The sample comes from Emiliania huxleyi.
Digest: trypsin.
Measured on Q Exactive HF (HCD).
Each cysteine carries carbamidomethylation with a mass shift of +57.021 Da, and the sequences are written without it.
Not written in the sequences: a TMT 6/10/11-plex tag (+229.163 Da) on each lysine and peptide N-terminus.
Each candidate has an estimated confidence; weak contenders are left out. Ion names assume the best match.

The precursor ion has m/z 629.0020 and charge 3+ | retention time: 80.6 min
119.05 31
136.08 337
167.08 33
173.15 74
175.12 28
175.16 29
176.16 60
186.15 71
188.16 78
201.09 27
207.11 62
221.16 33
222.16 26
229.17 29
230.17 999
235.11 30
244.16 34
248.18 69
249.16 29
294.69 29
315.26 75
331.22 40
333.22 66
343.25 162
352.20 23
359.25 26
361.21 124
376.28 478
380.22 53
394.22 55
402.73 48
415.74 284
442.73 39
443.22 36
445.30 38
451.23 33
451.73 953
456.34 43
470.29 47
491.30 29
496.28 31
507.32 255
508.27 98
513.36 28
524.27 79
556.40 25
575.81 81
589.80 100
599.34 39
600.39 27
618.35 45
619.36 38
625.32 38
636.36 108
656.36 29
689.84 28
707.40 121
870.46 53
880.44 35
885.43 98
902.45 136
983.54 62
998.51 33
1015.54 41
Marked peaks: imm. Y = 136.08, internal AE = 201.09, internal YA-28 = 207.11, whole tag = 230.17, internal YA = 235.11, b2^2+ = 244.16, b1 = 331.22, y1-17 = 359.25, y1 = 376.28, b5^2+ = 394.22, b6-18^2+ = 442.73, b6-17^2+ = 443.22, b6^2+ = 451.73, b2-17 = 470.29, y2 = 507.32, b7^2+ = 508.27, b8^2+ = 589.80, b3-17 = 599.34, y3-18 = 618.35, b9^2+ = 625.32, y3 = 636.36, b4-17 = 656.36, b10^2+ = 689.84, y4 = 707.40, y5 = 870.46, b6-17 = 885.43, b6 = 902.45, y6 = 983.54, b7-17 = 998.51, b7 = 1015.54
Proposed peptides:
  TREGNDLYAEMK | 99%
Theoretical neutral mass: 1883.9817 Da
Mass error: +1.3 ppm
Intensity explained: 70%
From protein: ATP synthase subunit beta, chloroplastic (atpB, Q4G3C8)
Protein positions: 189-200
Species: Emiliania huxleyi
Order not shown by the fragments: E3-N5